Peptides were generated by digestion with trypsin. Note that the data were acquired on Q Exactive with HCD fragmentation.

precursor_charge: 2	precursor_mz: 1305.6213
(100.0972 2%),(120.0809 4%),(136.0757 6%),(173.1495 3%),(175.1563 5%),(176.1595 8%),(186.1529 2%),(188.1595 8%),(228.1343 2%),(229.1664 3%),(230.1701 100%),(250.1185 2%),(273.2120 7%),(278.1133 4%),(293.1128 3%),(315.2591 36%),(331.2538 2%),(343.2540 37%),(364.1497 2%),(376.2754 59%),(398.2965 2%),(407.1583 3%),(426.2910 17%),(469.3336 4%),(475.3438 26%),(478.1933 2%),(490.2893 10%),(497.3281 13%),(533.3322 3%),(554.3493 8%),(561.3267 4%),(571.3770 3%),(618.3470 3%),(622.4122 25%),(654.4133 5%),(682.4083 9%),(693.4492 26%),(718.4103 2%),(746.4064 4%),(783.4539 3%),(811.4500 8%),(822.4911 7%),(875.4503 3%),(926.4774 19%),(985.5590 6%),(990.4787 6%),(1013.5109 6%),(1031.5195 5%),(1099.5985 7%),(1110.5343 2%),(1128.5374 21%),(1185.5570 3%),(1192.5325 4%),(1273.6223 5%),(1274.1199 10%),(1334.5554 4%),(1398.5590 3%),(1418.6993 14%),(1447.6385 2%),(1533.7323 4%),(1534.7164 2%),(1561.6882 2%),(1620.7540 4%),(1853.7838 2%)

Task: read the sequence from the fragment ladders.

The precursor, m/z 1305.6213 with charge state 2+, has neutral mass 2609.228 Da.

y ions read from the C-terminal end; the starting point is water plus a proton (19.018):
y1 376.2754: +357.2576 = K(+229.16)
y2 475.3438: +99.0684 = V
y3 622.4122: +147.0684 = F
y4 693.4492: +71.0370 = A
y5 822.4911: +129.0419 = E
y6 985.5590: +163.0679 = Y
y7 1099.5985: +114.0395 = N
y 1418.6993: +319.1008 = an unassigned stretch
y 1533.7323: +115.0330 = possibly D
y 1620.7540: +87.0217 = S
Intact peptide (MH+) less the final y ion: 989.48 = an unassigned stretch

b series from the N-terminal end, starting value H+ (1.007):
b1 343.2540: +342.2467 = L/I with the terminal +229.16
b2 490.2893: +147.0353 = M(+15.99)
b3 561.3267: +71.0374 = A
b4 618.3470: +57.0203 = G
b5 746.4064: +128.0594 = Q
b6 875.4503: +129.0439 = E
b7 990.4787: +115.0284 = D
b9 1192.5325: +202.0538 = a mass that would fit D + S
b11 1398.5590: +206.0265 = a mass that would fit C(+45.99) + G

Across the two ladders, b 1398.5590 to the complement of y 1099.5985: 113.09 = L/I

Combined: [TMT6plex]-LM[Oxidation]AGQEDS[gap 115.0330][gap 206.0265]LNYEAFVK[TMT6plex]. These steps give only the mass of each gap. L = Leu or Ile.

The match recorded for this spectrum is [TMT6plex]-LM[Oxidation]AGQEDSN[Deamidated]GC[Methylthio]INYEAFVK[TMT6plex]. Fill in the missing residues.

N[Deamidated] accounts for the 115.0330 gap (calc. 115.027).
GC[Methylthio] accounts for the 206.0265 gap (calc. 206.018).
Calculated mass 2609.222 Da; observed 2609.228 Da.

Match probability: 0.99
Fragment matches:
376.2754,y1+
475.3438,y2+
622.4122,y3+
693.4492,y4+
822.4911,y5+
985.5590,y6+
1099.5985,y7+
1418.6993,y10+
1533.7323,y11+
1620.7540,y12+
343.2540,b1+
490.2893,b2+
561.3267,b3+
618.3470,b4+
746.4064,b5+
875.4503,b6+
990.4787,b7+
1192.5325,b9+
1398.5590,b11+
426.2910,b2-CH4SO+
497.3281,b3-CH4SO+
554.3493,b4-CH4SO+
682.4083,b5-CH4SO+
811.4500,b6-CH4SO+
926.4774,b7-CH4SO+
1013.5109,b8-CH4SO+
1128.5374,b9-CH4SO+
1185.5570,b10-CH4SO+
1334.5554,b11-CH4SO+
1447.6385,b12-CH4SO+
1561.6882,b13-CH4SO+
1853.7838,b15-CH4SO+
315.2591,a1+
533.3322,a3+
718.4103,a5+
1273.6223,parent-CH4SO++
228.1343,int(IN)
250.1185,int(NY-CO)
278.1133,int(NY)
293.1128,int(YE)
364.1497,int(YEA)
407.1583,int(NYE)
478.1933,int(NYEA)
120.0809,imm(F)
136.0757,imm(Y)
230.1701,intact tag
1274.1199,parent-CH4SO++ iso1